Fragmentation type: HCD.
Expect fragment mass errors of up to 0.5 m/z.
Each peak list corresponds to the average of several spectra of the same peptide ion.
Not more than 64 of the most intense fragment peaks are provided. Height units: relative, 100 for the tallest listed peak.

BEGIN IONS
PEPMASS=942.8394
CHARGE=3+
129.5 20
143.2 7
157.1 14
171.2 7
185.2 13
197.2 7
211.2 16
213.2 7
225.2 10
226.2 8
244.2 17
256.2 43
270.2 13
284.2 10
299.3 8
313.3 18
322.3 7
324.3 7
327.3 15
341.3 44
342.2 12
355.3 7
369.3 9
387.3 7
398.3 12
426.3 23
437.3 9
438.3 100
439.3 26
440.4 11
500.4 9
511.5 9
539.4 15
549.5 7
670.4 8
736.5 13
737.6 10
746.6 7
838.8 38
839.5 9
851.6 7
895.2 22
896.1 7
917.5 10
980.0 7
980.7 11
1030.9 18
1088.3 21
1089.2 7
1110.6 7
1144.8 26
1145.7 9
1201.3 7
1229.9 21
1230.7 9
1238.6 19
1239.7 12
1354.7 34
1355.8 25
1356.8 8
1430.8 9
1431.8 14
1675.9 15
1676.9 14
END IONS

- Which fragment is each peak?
  y(2) +PK	244.2
y(3) +P	341.3
y(3)²⁺	171.2
y(4) +P	438.3
y(7) +GLQ	736.5
y(8) +D	851.6
y(13)	1354.7
y(14)²⁺ +H	746.6
y(16) +PS	1675.9
y(16)²⁺	838.8
y(17)²⁺ +L	895.2
y(20)²⁺ +TGI	1030.9
y(21)²⁺ +D	1088.3
y(22)²⁺ +L	1144.8
y(23)²⁺ +I	1201.3
y(24)²⁺ +G	1229.9
b(2) +GV	157.1
b(3) +V	256.2
b(4) +I	369.3
b(4)²⁺	185.2
b(5) +G	426.3
b(6) +I	539.4
b(6)²⁺	270.2
y(3)-NH3	324.3
y(5)-NH3	549.5
a(5)	398.3
a(6)	511.5
y(4) M+1	439.3
y(13) M+1	1355.8
y(16) M+1	1676.9

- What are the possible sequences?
  GVVIGILDTGILPSHPSFGDDGLQPPPK
Reliability: very strong
Next best: none close

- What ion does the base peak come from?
  The ion y(4) accounts for m/z 438.3: the last 4 residues (PPPK), charge 1+.

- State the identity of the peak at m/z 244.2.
  What appears at m/z 244.2 is y(2), namely the last 2 residues (PK), charge 1+.

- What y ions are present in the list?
  y2, y3, y4, y7, y8, y13, y14, y16, y17, y20, y21, y22, y23 and y24.

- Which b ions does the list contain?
  b2, b3, b4, b5 and b6.